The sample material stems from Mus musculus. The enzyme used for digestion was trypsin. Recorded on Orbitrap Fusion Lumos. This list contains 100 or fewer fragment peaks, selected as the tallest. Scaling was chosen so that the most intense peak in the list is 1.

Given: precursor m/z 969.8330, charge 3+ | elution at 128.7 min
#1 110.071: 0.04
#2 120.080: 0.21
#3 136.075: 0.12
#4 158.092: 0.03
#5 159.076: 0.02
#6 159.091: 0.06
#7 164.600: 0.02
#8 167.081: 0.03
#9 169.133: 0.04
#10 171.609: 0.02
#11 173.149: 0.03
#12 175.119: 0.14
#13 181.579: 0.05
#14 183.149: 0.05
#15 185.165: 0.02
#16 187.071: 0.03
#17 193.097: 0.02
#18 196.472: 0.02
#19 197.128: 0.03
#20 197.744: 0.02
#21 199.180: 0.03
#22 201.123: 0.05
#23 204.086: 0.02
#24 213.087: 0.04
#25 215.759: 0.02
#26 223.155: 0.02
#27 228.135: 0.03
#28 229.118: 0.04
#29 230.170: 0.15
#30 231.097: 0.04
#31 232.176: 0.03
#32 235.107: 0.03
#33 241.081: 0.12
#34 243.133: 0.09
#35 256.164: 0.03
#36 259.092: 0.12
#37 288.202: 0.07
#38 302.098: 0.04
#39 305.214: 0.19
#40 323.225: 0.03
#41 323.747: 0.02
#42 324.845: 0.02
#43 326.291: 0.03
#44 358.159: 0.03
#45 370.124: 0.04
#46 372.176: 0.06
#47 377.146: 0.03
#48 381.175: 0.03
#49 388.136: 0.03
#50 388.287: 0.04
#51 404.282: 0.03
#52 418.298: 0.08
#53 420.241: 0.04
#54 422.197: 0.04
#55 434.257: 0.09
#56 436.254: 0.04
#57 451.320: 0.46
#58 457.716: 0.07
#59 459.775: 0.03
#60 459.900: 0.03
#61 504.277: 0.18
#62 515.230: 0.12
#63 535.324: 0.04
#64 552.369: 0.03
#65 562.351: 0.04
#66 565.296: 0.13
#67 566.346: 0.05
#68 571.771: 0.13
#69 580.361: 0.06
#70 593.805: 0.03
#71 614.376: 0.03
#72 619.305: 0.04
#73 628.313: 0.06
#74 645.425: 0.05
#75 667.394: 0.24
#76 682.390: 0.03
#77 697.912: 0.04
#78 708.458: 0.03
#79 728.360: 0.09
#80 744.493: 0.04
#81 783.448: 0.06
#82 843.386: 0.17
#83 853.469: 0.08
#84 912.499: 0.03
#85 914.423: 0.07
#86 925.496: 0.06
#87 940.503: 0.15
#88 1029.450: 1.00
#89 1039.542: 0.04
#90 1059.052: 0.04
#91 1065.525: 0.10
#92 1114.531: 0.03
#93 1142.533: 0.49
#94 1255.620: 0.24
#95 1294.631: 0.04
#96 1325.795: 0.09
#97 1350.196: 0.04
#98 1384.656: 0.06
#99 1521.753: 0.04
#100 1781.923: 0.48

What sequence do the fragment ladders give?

The precursor, m/z 969.8330 with charge state 3+, has neutral mass 2906.477 Da.

y ladder from the C-terminus, baseline water + proton = 19.018:
y1 451.320: +432.302 = K(+304.21)
y2 580.361: +129.041 = E
y3 667.394: +87.033 = S
y4 853.469: +186.075 = W
y5 940.503: +87.034 = S
Spacing between the final y ion and MH+: 1966.98 = an open gap

b fragments, read from the N-terminus, starting with one proton (1.007):
b1 434.257: +433.250 = E with the terminal +304.21
b2 565.296: +131.039 = M
b3 728.360: +163.064 = Y
b4 843.386: +115.026 = D
b5 914.423: +71.037 = A
b6 1029.450: +115.027 = D
b7 1142.533: +113.083 = L/I
b8 1255.620: +113.087 = L/I
b9 1384.656: +129.036 = E

Given the precursor mass, the b ion at 1384.656 and the y ion at 940.503 break bonds that are 583.33 apart: an open gap

Sequence with mass gaps: [+304.2071]-EMYDADLLE[583.33 Da]SWSEK[+304.2071]. L = Leu or Ile.

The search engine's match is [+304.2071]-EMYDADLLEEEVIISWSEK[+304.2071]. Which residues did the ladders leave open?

- EEVII: calculated 583.322, observed 583.33
Calculated mass 2906.476 Da; observed 2906.477 Da.

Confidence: 0.99
Marked peaks: {"immonium Y": 136.08, "int. DA-CO": 159.08, "immonium W": 159.09, "int. DA": 187.07, "int. IS": 201.12, "int. DL": 229.12, "int. EE-CO": 231.10, "int. EE-H2O": 241.08, "int. LE": 243.13, "int. EE": 259.09, "int. DAD": 302.10, "cleaved tag": 305.21, "int. EEV": 358.16, "int. EEE-H2O": 370.12, "int. LEE": 372.18, "int. EEE": 388.14, "b1": 434.26, "y1": 451.32, "y2-H2O": 562.35, "b2": 565.30, "y2": 580.36, "y3": 667.39, "b3": 728.36, "b4": 843.39, "y4": 853.47, "b5": 914.42, "y5": 940.50, "b6": 1029.45, "a7": 1114.53, "b7": 1142.53, "b8": 1255.62, "b9": 1384.66}
Probably mixed in: [+304.2071]-LNLVEAFVEDSELR (2+), giving y1 175.12, y2 288.20, y4 504.28, y5 619.31, b3 645.43, b4 744.49, y9 1065.53